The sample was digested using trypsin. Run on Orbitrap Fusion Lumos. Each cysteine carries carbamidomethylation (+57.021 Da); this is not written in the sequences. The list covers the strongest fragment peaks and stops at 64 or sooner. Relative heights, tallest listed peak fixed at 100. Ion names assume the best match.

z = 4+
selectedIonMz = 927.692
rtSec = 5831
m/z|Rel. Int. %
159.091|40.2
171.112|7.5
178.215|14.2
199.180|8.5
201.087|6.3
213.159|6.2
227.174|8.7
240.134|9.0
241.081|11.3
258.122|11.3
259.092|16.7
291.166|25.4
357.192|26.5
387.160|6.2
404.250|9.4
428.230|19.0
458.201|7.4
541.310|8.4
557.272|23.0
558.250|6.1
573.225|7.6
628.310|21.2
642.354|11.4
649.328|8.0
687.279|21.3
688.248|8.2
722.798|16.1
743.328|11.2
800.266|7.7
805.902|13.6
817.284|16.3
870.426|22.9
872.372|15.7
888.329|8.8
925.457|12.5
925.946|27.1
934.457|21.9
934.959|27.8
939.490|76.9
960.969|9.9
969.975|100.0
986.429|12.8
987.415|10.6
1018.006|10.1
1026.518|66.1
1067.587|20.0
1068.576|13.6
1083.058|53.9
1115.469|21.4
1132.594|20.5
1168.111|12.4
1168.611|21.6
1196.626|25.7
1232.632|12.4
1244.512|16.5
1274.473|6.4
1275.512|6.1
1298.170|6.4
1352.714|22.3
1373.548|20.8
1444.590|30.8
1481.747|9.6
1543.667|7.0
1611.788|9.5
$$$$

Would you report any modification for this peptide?
No, none to report.

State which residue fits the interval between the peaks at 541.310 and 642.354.
Taking the difference yields 101.044, in agreement with threonine (T), residue mass 101.048.

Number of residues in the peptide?
Length: 34 residues.

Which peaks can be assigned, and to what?
immonium W: 159.09
b2: 171.11
internal-IL-CO: 199.18
internal-AE: 201.09
internal-VI: 213.16
internal-IL: 227.17
internal-EE-H2O: 241.08
internal-AW: 258.12
internal-EE: 259.09
y3: 291.17
b3: 357.19
y4: 404.25
b4: 428.23
internal-AWAE: 458.20
y5: 541.31
b5: 557.27
b6: 628.31
y6: 642.35
internal-PAETHL: 649.33
b7: 743.33
y15 2+: 805.90
y16 2+: 870.43
b8: 872.37
y17-H2O 2+: 925.46
y17-NH3 2+: 925.95
y17 2+: 934.46
y17 2+ M+1: 934.96
y9: 939.49
y18-H2O 2+: 960.97
y18 2+: 969.98
b9: 986.43
y19-NH3 2+: 1018.01
y19 2+: 1026.52
y10: 1067.59
y20 2+: 1083.06
b10: 1115.47
y21 2+: 1132.59
y22 2+: 1168.11
y22 2+ M+1: 1168.61
y11: 1196.63
y23 2+: 1232.63
b11: 1244.51
y13: 1352.71
b12: 1373.55
b13: 1444.59
y14: 1481.75
b14: 1543.67

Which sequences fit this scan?
VAWAEADENEEEAVILAQEEEGVEKPAETHLSGK
ID confidence: firm

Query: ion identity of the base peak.
Ion y18 2+ is the peak at m/z 969.975: the last 18 residues (AQEEEGVEKPAETHLSGK), charge 2+.